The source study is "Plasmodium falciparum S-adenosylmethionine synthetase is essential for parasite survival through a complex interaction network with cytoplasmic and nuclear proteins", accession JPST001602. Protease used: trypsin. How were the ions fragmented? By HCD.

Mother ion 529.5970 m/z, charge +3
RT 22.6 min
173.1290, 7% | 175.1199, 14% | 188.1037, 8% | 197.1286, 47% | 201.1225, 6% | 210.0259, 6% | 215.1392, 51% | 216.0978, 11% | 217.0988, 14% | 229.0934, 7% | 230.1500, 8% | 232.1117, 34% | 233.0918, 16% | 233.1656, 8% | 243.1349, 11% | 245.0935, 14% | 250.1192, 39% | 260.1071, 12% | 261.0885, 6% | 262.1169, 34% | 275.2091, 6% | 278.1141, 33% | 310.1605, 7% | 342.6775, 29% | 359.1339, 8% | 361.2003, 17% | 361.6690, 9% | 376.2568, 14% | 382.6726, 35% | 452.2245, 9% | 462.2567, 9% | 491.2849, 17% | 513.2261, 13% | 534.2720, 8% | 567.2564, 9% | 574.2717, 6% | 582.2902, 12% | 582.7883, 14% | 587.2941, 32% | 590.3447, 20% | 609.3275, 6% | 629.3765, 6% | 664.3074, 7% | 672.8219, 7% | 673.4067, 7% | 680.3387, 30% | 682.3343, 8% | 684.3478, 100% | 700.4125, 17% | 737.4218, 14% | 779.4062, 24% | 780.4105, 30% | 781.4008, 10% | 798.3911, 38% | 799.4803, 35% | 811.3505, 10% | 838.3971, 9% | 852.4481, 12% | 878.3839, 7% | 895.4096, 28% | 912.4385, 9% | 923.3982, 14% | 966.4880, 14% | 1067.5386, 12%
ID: EIYNTNDFVDTKK 99%
Chemical formula: C70H107N17O25
Theoretical neutral mass: 1585.7624 Da
Intensity explained: 20%
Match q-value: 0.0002
Stretches of unproven order: E1-I2, Y3-N4
Labelled peaks:
173.1290, 7% unknown | 175.1199, 14% unknown | 188.1037, 8% unknown | 197.1286, 47% unknown | 201.1225, 6% unknown | 210.0259, 6% unknown | 215.1392, 51% a(2) | 216.0978, 11% unknown | 217.0988, 14% unknown | 229.0934, 7% unknown | 230.1500, 8% unknown | 232.1117, 34% unknown | 233.0918, 16% unknown | 233.1656, 8% unknown | 243.1349, 11% b(2) | 245.0935, 14% unknown | 250.1192, 39% unknown | 260.1071, 12% unknown | 261.0885, 6% unknown | 262.1169, 34% unknown | 275.2091, 6% y(2) | 278.1141, 33% unknown | 310.1605, 7% unknown | 342.6775, 29% unknown | 359.1339, 8% unknown | 361.2003, 17% unknown | 361.6690, 9% unknown | 376.2568, 14% y(3) | 382.6726, 35% unknown | 452.2245, 9% unknown | 462.2567, 9% unknown | 491.2849, 17% y(4) | 513.2261, 13% unknown | 534.2720, 8% y(9)^2+ | 567.2564, 9% unknown | 574.2717, 6% unknown | 582.2902, 12% y(10)-H2O^2+ | 582.7883, 14% y(10)-NH3^2+ | 587.2941, 32% unknown | 590.3447, 20% y(5) | 609.3275, 6% unknown | 629.3765, 6% unknown | 664.3074, 7% y(11)-NH3^2+ | 672.8219, 7% y(11)^2+ | 673.4067, 7% unknown | 680.3387, 30% unknown | 682.3343, 8% unknown | 684.3478, 100% unknown | 700.4125, 17% unknown | 737.4218, 14% y(6) | 779.4062, 24% unknown | 780.4105, 30% unknown | 781.4008, 10% unknown | 798.3911, 38% unknown | 799.4803, 35% unknown | 811.3505, 10% unknown | 838.3971, 9% unknown | 852.4481, 12% y(7) | 878.3839, 7% unknown | 895.4096, 28% unknown | 912.4385, 9% unknown | 923.3982, 14% unknown | 966.4880, 14% y(8) | 1067.5386, 12% y(9)
Likely co-fragmented peptide: NYVLDNYR (2+, m/z 528.76): y(1) 175.1199, b(2) 278.1141, y(3) 452.2245, y(4) 567.2564, y(5) 680.3387, y(6) 779.4062